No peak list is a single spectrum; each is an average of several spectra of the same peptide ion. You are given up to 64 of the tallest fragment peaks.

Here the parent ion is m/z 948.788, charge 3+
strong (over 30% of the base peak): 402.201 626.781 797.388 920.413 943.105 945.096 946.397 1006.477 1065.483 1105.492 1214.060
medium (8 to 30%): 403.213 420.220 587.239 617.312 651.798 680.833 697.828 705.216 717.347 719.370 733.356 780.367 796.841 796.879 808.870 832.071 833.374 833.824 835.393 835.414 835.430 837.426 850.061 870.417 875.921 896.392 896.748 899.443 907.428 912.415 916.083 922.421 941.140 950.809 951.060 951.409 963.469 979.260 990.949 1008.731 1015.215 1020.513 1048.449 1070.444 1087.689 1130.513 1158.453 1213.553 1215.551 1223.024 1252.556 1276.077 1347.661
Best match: TGPYGQIFRPDNFVFGQSGAGNNW(+15.99)AK, 90%
Chemical formula: C129H182N36O38; Theoretical neutral mass: 2843.3416 Da; Cleavages seen: 10 of 25; Residues whose order the peaks leave open: T1-Y4, G5-I7, P10-V14, G19-N23, W24-K26
Annotated peaks: parent-NH3^3 at 943.105 | b18^2 at 1006.477 | y12^2 at 626.781 | y9 at 920.413 | y11 at 1105.492 | b15^2 at 870.417 | b7 at 717.347 | y10 at 1048.449 | y8 at 833.374 | b11-NH3 at 1215.551 | y18^2 at 990.949 | b14^2 at 796.879 | b6-NH3 at 587.239 | b9 at 1020.513 | y12 at 1252.556 | y3 at 420.220 | y22^2 at 1213.553

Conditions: Species of origin: Zea mays. Precursor fragmentation: CID.